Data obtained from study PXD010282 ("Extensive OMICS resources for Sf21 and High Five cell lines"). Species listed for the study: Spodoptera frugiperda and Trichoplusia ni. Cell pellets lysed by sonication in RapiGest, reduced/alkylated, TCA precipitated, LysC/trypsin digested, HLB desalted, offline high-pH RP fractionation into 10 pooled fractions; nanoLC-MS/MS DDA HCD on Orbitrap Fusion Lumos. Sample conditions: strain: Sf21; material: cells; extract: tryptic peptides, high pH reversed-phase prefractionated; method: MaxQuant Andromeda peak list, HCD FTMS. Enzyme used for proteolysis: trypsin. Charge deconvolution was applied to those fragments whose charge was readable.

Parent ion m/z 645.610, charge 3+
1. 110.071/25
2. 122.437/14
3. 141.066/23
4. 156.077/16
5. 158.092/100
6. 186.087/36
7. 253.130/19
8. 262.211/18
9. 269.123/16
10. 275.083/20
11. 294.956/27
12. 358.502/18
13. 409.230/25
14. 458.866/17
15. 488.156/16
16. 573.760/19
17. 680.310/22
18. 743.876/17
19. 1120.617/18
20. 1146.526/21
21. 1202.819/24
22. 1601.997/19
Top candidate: NATEC[+57.0215]NVDNNQEHRPH
Match confidence: probable
Close rivals: n/a
PTMs: carbamidomethylation on C5 | Backbone bonds with an ion: 6 of 15 | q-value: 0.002 | Precursor neutral mass: 1933.808 Da | Peptide ends: one end was not made by the enzyme | Order not fixed by the main ion series: N1-A2, T3-C5, N6-V7, D8-H13
Explained peaks:
immonium H	110.071
y1	156.077
a2	158.092
b2	186.087
y2	253.130
b3-18	269.123
internal-C[+57.0215]N	275.083
y3	409.230
y9^2	573.760
y11^2	680.310